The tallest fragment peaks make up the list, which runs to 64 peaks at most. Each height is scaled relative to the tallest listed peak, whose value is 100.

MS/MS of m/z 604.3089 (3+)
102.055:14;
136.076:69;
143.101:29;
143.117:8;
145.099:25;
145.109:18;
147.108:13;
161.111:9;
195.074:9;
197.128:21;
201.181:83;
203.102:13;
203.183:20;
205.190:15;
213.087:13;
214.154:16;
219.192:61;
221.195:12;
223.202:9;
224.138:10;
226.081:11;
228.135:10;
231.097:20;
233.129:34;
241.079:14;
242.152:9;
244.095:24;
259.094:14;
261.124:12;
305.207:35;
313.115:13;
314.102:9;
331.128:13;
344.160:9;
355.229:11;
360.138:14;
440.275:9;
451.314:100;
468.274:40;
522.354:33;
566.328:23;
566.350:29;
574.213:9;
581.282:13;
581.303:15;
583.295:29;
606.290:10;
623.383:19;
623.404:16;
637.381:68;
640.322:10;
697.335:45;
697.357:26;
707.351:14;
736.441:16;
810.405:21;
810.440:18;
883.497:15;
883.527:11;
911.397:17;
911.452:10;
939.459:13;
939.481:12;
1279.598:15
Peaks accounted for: y1 at 451.314, y3 at 637.381, y2 at 566.350, b8-NH3 at 911.397, a2 at 214.154, y4 at 736.441, b5-NH3 at 581.303, imm E at 102.055, y5 at 883.527, b3 at 355.229, b2-H2O at 224.138, b2 at 242.152
Candidate sequences:
  QLLNESNEFVADK[iTRAQ8plex] - 99%
Modifications: an iTRAQ 8-plex tag on K13
Chemical formula: C72[13C]7H127N20[15N]O27
Theoretical neutral mass: 1809.9415 Da
Precursor mass error: -20.2 ppm
Explained intensity: 23%
Bonds covered: 7 of 12
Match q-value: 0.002
Neutral mass: 1809.905 Da
Residues whose order the peaks leave open: Q1-L2, N4-E8

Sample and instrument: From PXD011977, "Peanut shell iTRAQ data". The analysed material came from Arachis hypogaea. The sample: run type: fraction series; material: shell; extract: high-pH reversed-phase peptide fraction; itraq channels: mixed treatment conditions. Digest: trypsin. Acquisition instrument: TripleTOF 5600.